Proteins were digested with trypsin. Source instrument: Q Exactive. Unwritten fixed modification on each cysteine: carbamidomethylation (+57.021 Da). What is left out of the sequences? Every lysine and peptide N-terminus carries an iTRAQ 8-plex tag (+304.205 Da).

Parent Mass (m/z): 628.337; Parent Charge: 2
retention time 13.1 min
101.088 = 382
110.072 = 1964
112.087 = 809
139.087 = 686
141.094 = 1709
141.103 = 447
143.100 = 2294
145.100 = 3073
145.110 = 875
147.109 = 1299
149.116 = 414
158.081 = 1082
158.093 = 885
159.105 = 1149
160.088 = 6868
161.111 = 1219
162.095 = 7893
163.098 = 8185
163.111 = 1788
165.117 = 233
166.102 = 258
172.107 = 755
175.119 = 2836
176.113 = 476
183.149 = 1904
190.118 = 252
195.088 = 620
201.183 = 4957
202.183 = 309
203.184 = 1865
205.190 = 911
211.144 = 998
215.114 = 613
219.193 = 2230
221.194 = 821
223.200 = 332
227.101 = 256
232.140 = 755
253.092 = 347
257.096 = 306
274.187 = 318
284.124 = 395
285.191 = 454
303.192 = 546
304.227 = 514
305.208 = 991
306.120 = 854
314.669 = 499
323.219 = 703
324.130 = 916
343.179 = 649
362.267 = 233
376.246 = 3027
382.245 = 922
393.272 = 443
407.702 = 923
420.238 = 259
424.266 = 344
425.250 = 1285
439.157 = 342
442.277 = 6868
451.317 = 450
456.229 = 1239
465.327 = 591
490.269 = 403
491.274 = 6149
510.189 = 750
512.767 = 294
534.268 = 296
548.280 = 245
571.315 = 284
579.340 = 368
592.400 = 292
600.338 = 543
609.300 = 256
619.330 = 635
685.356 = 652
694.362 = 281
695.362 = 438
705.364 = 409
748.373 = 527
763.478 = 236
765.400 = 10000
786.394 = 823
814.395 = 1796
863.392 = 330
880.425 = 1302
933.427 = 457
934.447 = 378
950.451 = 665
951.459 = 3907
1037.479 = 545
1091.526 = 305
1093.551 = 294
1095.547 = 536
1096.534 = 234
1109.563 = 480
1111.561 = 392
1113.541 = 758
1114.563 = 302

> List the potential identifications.
ADHGEPIGR
Estimated probability: 0.99

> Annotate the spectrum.
765.400 (y7), 442.277 (y4), 491.274 (b2), 376.246 (b1), 175.119 (y1), 110.072 (H immonium), 814.395 (b5), 880.425 (y8), 425.250 (y4-NH3), 456.229 (b6^2+), 407.702 (b5^2+), 324.130 (HGE internal), 158.093 (y1-NH3), 306.120 (HGE-H2O internal), 112.087 (R-NH3 immonium), 232.140 (y2), 685.356 (b4), 343.179 (b4^2+), 619.330 (p-H2O^2+), 215.114 (y2-NH3), 600.338 (a3), 748.373 (y7-NH3), 314.669 (y6^2+), 284.124 (GEP internal), 424.266 (y4-H2O), 439.157 (DHGE internal), 863.392 (y8-NH3), 512.767 (b7^2+), 571.315 (y5)

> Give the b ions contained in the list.
b1, b2, b4, b5, b6 and b7.

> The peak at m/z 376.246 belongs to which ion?
m/z 376.246 = b1; the first residue (A), charge 1+.

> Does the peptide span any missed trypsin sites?
Missed cleavages: none.

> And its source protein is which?
Heat shock protein HSP 90-beta (HSP90AB1, P08238), residues 169 to 177 (shared; other genes: 1).